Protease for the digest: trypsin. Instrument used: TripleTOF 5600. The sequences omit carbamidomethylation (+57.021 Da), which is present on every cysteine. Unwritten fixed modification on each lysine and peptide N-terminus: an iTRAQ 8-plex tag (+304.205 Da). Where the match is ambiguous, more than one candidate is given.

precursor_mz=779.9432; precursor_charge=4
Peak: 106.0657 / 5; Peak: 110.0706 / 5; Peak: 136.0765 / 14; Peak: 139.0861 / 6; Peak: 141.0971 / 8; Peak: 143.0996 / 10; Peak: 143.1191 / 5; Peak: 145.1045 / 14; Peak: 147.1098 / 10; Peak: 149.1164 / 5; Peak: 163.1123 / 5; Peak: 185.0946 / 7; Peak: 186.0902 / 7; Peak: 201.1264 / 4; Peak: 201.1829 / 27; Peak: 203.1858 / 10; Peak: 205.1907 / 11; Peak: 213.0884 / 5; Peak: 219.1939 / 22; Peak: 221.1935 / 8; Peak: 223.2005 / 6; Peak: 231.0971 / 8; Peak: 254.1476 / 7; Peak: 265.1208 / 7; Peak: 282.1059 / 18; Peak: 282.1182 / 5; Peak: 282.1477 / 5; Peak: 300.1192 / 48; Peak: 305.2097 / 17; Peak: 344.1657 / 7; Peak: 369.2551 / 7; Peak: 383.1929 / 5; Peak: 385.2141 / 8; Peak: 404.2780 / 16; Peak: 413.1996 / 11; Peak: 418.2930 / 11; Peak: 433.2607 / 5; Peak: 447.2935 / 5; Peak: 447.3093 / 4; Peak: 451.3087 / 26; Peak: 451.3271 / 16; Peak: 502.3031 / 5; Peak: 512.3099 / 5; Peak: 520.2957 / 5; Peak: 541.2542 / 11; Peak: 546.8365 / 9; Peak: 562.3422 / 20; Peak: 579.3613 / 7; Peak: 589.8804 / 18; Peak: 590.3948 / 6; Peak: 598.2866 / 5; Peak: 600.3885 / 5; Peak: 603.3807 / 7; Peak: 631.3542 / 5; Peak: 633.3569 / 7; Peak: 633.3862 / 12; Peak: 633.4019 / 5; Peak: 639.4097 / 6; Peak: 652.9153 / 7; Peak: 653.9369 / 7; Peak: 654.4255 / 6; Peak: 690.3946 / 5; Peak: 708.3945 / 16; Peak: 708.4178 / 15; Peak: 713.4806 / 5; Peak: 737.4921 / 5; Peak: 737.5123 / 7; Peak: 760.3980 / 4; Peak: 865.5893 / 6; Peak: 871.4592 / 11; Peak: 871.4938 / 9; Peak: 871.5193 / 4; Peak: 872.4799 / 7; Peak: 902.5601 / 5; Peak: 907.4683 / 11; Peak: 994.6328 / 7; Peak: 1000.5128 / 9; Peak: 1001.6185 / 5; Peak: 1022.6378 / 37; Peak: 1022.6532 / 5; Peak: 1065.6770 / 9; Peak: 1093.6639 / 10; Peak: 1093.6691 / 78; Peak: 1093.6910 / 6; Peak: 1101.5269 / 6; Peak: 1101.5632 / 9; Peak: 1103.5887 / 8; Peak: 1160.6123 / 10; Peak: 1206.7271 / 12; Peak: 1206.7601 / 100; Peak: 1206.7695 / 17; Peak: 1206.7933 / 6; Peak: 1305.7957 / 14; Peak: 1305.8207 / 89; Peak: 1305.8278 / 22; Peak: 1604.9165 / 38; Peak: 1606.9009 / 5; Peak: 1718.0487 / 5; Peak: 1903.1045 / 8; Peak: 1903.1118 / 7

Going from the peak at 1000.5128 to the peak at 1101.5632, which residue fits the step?
Peak-to-peak difference 101.0504; matches threonine (T), residue mass 101.0477.

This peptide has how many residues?
20 residues long.

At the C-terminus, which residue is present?
The residue is lysine (K).

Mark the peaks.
{"y(1)": 451.3271, "y(3)": 708.4178, "y(4)": 871.4938, "y(5)": 1000.5128, "y(6)": 1101.5632, "b(1)": 737.5123, "b(1)++": 369.2551, "b(3)++": 447.3093, "b(4)": 1022.6378, "b(5)": 1093.6910, "b(6)": 1206.7695, "b(7)": 1305.8278, "b(10)": 1604.9165, "b(11)": 1718.0487, "b(13)": 1903.1118, "y(2)-NH3": 562.3422, "y(17)-H2O++": 1103.5887, "internal PSD-H2O": 282.1059, "internal PSD": 300.1192, "internal PSDL": 413.1996, "internal PSDLQG": 598.2866, "imm(Y)": 136.0765, "tag ion": 305.2097}

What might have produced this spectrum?
KGVEALVPSDLQGLTEYEQK 99%

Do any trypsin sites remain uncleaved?
1, C-terminal to K1.

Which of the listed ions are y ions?
y1, y3, y4, y5 and y6.

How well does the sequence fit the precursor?
The expected m/z is 779.9456, making the error -3.1 ppm.

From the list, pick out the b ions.
b1, b3, b4, b5, b6, b7, b10, b11 and b13.